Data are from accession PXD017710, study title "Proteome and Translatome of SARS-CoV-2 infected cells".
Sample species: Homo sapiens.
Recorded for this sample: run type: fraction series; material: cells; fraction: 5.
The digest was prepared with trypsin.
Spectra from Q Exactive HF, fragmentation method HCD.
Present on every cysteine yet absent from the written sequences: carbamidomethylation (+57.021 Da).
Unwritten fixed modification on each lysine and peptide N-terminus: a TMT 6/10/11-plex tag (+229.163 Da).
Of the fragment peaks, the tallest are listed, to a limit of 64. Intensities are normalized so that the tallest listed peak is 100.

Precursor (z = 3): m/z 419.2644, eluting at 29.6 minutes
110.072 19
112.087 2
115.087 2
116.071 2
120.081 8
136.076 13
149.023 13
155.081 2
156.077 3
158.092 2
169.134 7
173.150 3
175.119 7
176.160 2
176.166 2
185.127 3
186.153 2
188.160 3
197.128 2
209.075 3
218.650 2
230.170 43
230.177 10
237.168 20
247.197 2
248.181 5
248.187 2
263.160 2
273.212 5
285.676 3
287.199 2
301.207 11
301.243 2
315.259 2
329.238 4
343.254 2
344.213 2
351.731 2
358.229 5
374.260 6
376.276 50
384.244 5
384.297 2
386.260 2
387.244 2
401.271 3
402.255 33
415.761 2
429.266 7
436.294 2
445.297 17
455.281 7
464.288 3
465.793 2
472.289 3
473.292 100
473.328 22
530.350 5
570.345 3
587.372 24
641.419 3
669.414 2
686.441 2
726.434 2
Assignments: {"155.081": "internal GP", "169.134": "internal PV-CO", "197.128": "internal PV", "230.170": "whole tag", "237.168": "y2++", "273.212": "a1", "285.676": "y4-NH3++", "301.207": "b1", "374.260": "a2", "376.276": "y1", "384.244": "b2-H2O", "402.255": "b2", "445.297": "a3", "455.281": "b3-H2O", "473.292": "b3", "473.328": "y2", "530.350": "y3", "570.345": "b4", "587.372": "y4", "641.419": "a5", "669.414": "b5", "686.441": "y5", "726.434": "b6"}
Matches:
#1 ATAPVGGPK, confident
Elemental formula: C51[13C]8H100N12[15N]2O15 | Calculated mass: 1254.7702 Da | Matched intensity: 70% | Protein: Aurora kinase A (AURKA, O14965) | Residues: 15-23 | Organism: Homo sapiens | Order not fixed by the main ion series: none